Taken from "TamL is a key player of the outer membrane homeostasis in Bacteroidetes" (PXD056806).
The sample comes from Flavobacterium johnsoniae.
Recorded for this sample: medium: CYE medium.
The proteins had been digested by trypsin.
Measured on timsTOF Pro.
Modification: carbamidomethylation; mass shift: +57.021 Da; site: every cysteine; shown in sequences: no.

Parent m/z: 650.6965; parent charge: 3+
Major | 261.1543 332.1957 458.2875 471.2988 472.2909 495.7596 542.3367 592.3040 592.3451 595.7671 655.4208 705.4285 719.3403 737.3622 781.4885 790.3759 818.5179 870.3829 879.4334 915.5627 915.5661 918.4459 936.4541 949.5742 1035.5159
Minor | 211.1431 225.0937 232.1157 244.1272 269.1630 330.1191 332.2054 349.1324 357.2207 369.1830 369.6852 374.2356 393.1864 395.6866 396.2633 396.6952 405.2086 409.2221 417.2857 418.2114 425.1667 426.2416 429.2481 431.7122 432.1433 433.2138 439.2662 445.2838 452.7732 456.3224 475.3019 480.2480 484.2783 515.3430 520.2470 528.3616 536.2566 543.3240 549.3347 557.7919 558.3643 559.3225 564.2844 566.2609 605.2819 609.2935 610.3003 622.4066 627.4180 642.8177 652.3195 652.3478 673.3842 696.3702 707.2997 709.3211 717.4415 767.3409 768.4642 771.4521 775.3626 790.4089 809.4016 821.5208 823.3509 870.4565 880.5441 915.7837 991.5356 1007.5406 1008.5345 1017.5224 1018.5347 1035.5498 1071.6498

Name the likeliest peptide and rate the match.
EAISHAQAAGVPIIFAINK (99%)

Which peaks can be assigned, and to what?
211.1431: int. PI
244.1272: y2-NH3
261.1543: y2
332.1957: int. IFA
369.1830: b7 2+
374.2356: y3
409.2221: int. AISH
431.7122: b9-NH3 2+
445.2838: y4
458.2875: y8 2+
471.2988: int. PIIF
520.2470: b5-H2O
542.3367: int. PIIFA
557.7919: b12-H2O 2+
592.3451: y5
609.2935: b6
655.4208: int. PIIFAI
705.4285: y6
719.3403: b7-H2O
737.3622: b7
790.3759: b8-H2O
818.5179: y7
879.4334: b9
915.5661: y8
918.4459: b10-H2O
936.4541: b10
1017.5224: b11-H2O
1018.5347: b11-H2O 13C
1035.5159: b11
1071.6498: y10

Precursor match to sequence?
By calculation the m/z is 650.6984, which means an error of -3.0 ppm.